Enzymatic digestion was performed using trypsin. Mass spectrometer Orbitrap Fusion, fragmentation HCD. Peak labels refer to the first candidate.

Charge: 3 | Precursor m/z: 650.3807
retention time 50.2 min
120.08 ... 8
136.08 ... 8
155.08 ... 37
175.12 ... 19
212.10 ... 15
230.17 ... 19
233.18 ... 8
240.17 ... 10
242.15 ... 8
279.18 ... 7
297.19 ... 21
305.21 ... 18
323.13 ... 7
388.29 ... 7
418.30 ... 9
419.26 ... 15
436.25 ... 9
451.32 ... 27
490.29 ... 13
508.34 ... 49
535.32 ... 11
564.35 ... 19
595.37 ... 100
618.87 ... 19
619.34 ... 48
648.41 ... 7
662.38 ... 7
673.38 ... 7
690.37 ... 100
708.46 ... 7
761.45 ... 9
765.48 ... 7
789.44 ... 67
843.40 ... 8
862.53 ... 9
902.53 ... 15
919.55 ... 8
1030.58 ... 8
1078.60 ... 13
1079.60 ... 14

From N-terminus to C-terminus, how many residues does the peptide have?
The peptide has 14 residues.

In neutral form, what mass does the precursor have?
1948.120 Da, i.e. (m/z − 1.00728) × 3.

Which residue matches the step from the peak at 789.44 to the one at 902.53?
Between the peaks lies a gap of 113.09, matching leucine or isoleucine (L/I), for which the residue mass is 113.08.

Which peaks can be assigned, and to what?
m/z 155.08: internal-GP
m/z 212.10: internal-GPG
m/z 242.15: internal-LQ
m/z 305.21: whole tag
m/z 419.26: b1
m/z 451.32: y1
m/z 490.29: b2
m/z 508.34: y2
m/z 595.37: y3
m/z 619.34: b3
m/z 662.38: a4
m/z 690.37: b4
m/z 708.46: y4
m/z 761.45: a5
m/z 765.48: y5
m/z 789.44: b5
m/z 862.53: y6
m/z 902.53: b6
m/z 919.55: y7
m/z 1030.58: b7

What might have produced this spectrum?
(tmtpro)-NAEAVLQGPGISGK(tmtpro) (99%)